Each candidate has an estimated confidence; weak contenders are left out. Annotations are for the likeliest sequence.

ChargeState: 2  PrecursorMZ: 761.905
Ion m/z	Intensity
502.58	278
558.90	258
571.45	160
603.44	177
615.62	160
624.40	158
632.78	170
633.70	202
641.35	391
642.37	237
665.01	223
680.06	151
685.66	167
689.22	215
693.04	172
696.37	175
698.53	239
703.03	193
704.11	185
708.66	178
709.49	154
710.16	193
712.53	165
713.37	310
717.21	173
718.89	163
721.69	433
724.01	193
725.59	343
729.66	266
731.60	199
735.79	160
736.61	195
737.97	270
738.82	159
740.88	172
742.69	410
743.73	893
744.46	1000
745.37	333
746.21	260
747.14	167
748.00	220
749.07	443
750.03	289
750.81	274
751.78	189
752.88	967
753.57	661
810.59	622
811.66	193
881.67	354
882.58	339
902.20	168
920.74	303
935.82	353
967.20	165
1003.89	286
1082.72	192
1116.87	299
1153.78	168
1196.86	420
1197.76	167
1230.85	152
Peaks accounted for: 633.70 [y5] | 920.74 [y8 +GTE] | 603.44 [b6] | 1003.89 [b10] | 1116.87 [b11 +I] | 502.58 [y4-18 or b10^2] | 615.62 [y5-18 or b12^2] | 752.88 [prec-18^2]
Sequences that fit:
1. HGGVHDGTELILFK	95%
Elemental formula: C69H107N19O20 | Monoisotopic mass: 1521.7940 Da | Share of listed intensity explained: 15% | Bonds covered: 4 of 13 | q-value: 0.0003 | Order not fixed by the main ion series: H1-D6, G7-E9, L12-K14

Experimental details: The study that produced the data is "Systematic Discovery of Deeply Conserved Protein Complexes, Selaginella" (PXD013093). Sample: Selaginella moellendorffii. Recorded for this sample: run type: fraction series; material: green tissue; extract: native protein extract, size exclusion chromatography; fraction: SEC fraction 06. Peptides were produced with trypsin as the protease. Note that the instrument was Orbitrap Fusion Lumos. Fragment tolerance: 0.5 m/z.